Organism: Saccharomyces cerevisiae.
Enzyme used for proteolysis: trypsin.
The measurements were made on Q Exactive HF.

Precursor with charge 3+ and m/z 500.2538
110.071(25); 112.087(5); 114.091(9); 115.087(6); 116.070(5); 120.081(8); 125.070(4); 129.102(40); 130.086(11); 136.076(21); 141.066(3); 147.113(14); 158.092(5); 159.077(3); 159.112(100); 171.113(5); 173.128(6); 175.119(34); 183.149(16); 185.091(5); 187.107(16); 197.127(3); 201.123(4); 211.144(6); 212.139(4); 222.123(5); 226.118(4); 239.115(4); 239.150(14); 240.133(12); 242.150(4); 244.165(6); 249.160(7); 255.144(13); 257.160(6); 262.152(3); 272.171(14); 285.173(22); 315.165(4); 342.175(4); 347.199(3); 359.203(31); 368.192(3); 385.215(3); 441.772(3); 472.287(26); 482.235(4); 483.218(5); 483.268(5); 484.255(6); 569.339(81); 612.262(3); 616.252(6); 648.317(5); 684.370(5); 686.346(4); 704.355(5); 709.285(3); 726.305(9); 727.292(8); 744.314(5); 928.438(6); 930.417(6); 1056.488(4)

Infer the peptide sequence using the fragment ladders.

The precursor ion at m/z 500.2538 carries charge 3+, so its neutral mass is 1497.740 Da.

y-ion ladder, read starting at the C-terminus, from H2O plus a proton (19.018):
y1 175.119: +156.101 = R
y2 272.171: +97.052 = P
y3 359.203: +87.032 = S
y4 472.287: +113.084 = L/I
y5 569.339: +97.052 = P
y6 684.370: +115.031 = D
y8 928.438: +244.068 = a mass that would fit D + E
y9 1056.488: +128.050 = Q
Difference between MH+ and the last y ion: 442.26 = an unread stretch

Here is the b series, read from the N-terminus and starting from a proton (1.007):
b2 187.107: +186.100 = a mass that would fit S + V
b3 315.165: +128.058 = Q
b(n) 686.346: +371.181 = an unread stretch
b(n) 930.417: +244.071 = a mass that would fit D + E, or M(+15.99) + P

Given the precursor mass, the b ion at 315.165 and the y ion at 1056.488 break bonds that are 128.10 apart: K
Given the precursor mass, the b ion at 686.346 and the y ion at 928.438 break bonds that are 115.03 apart: D
Given the precursor mass, the b ion at 686.346 and the y ion at 684.370 break bonds that are 129.04 apart: E

These singly charged ions give only part of the sequence: [186.100 Da]QKQDEDPLSPR. Leu and Ile weigh the same, so both are written L.

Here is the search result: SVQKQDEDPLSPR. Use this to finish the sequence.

186.100 Da is SV, whose residues add up to 186.100.
The peptide's calculated mass is 1497.742 Da.

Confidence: 99%
Peaks accounted for: {"Imm-R-NH3": 112.087, "y1-NH3": 158.092, "a2": 159.112, "internal-LS-CO": 173.128, "y1": 175.119, "internal-PL-CO": 183.149, "internal-SP": 185.091, "b2": 187.107, "internal-LS": 201.123, "internal-PL": 211.144, "y2-NH3": 255.144, "internal-QK": 257.160, "y2": 272.171, "y5^2": 285.173, "b3": 315.165, "y3-NH3": 342.175, "y3": 359.203, "y4": 472.287, "y5": 569.339, "y11-NH3^2": 648.317, "y6": 684.370, "b6": 686.346, "y8": 928.438, "b8": 930.417, "y9": 1056.488}